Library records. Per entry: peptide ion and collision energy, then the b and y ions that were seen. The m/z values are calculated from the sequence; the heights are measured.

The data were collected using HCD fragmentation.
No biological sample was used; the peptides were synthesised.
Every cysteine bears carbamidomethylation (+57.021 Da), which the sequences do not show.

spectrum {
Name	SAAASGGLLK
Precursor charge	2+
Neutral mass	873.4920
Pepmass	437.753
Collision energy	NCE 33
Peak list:
147.113/26 y1
159.076/62 b2
230.114/16 b3
244.166/3 y5++
260.197/35 y2
287.682/1 y6++
301.151/3 b4
323.200/2 y7++
373.281/7 y3
430.302/9 y4
487.324/31 y5
574.356/95 y6
645.393/100 y7
716.430/70 y8
}

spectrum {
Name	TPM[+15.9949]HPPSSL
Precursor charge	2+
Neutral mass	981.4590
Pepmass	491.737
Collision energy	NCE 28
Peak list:
110.071/3 H immonium
132.102/23 y1
199.108/9 b2
219.134/31 y2
290.631/2 b5++
306.166/2 y3
339.157/1 b6++
346.143/1 b3
382.673/13 b7++
403.219/8 y4
426.189/12 b8++
441.213/100 y8++
483.202/35 b4
500.271/82 y5
580.255/7 b5
637.330/6 y6
677.308/1 b6
764.340/10 b7
784.366/17 y7
851.372/14 b8
881.419/13 y8
}

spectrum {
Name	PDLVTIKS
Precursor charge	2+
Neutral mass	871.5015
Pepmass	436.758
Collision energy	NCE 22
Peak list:
213.087/100 b2
234.145/34 y2
326.171/70 b3
425.239/43 b4
448.277/51 y4
526.287/28 b5
547.345/51 y5
639.371/55 b6
660.429/85 y6
775.456/80 y7
}

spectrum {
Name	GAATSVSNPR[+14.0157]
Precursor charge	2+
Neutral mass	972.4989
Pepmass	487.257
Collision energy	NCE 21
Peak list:
129.066/5 b2
200.103/14 b3
286.187/11 y2
301.151/21 b4
337.185/2 y6++
387.709/16 y7++
388.183/5 b5
400.230/9 y3
423.227/14 y8++
487.262/100 y4
574.283/2 b7
586.331/29 y5
673.363/52 y6
688.326/1 b8
774.410/22 y7
845.448/5 y8
}

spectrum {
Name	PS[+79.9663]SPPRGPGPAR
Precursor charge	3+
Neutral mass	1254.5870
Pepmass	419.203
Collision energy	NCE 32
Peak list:
175.119/35 y1
249.145/3 y5++
265.058/12 b2
343.209/4 y3
355.706/5 y7++
400.230/6 y4
404.233/42 y8++
452.759/100 y9++
496.275/100 y10++
497.283/23 y5
554.305/32 y6
579.774/7 y11++
807.458/3 y8
}

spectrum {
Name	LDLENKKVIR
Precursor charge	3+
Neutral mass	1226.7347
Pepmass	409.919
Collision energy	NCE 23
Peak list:
175.119/1 y1
229.118/11 b2
379.256/4 y6++
387.271/3 y3
443.777/8 y7++
500.319/60 y8++
515.366/2 y4
557.833/100 y9++
}

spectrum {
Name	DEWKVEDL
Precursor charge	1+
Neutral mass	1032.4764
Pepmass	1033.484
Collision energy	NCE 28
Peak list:
245.077/12 b2
431.156/45 b3
559.251/27 b4
603.335/32 y5
658.320/100 b5
787.362/48 b6
789.414/24 y6
902.389/34 b7
}

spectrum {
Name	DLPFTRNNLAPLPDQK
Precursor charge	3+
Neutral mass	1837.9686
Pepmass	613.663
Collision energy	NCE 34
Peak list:
147.113/8 y1
229.118/12 b2
275.171/25 y2
326.171/2 b3
349.198/9 y6++
390.198/6 y3
479.741/4 b8++
487.251/100 y4
536.283/2 b9++
574.287/1 b5
600.335/9 y5
683.875/7 y12++
697.388/72 y6
757.410/8 y13++
768.425/11 y7
805.936/19 y14++
844.431/6 b7
958.474/13 b8
995.552/2 y9
1071.558/2 b9
1142.595/4 b10
1239.648/1 b11
}

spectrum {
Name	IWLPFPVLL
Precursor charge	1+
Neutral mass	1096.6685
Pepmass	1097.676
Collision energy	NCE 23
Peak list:
300.171/4 b2
413.255/7 b3
441.307/28 y4
510.307/2 b4
657.376/15 b5
685.428/100 y6
754.429/2 b6
798.512/19 y7
853.497/16 b7
966.581/15 b8
984.592/1 y8
}

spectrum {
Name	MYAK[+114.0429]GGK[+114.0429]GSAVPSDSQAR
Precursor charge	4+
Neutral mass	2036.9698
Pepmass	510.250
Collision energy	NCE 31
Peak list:
175.119/3 y1
231.127/2 y4++
246.156/4 y2
295.111/23 b2
366.148/8 b3
374.215/4 y3
380.683/100 y7++
393.857/1 b10+++
461.247/25 y4
511.248/1 b8++
576.274/31 y5
590.282/10 b10++
608.286/7 b4
636.317/1 y17+++
639.817/7 b11++
663.306/54 y6
665.308/4 b5
760.358/58 y7
964.467/2 b7
1179.557/2 b10
}

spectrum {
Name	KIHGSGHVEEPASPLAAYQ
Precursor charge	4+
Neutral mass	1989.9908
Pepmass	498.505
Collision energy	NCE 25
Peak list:
147.076/100 y1
310.140/14 y2
358.849/4 b10+++
381.177/2 y3
391.200/23 b11+++
408.727/2 b8++
414.879/4 b12+++
443.890/10 b13+++
452.214/6 y4
476.241/8 b14+++
513.935/9 b15+++
537.614/21 b16+++
537.770/36 b10++
561.293/8 b17+++
565.298/4 y5
586.296/11 b11++
621.815/72 b12++
662.351/27 y6
665.331/66 b13++
749.383/6 y7
770.399/18 b15++
805.918/13 b16++
841.436/25 b17++
1074.533/4 b10
}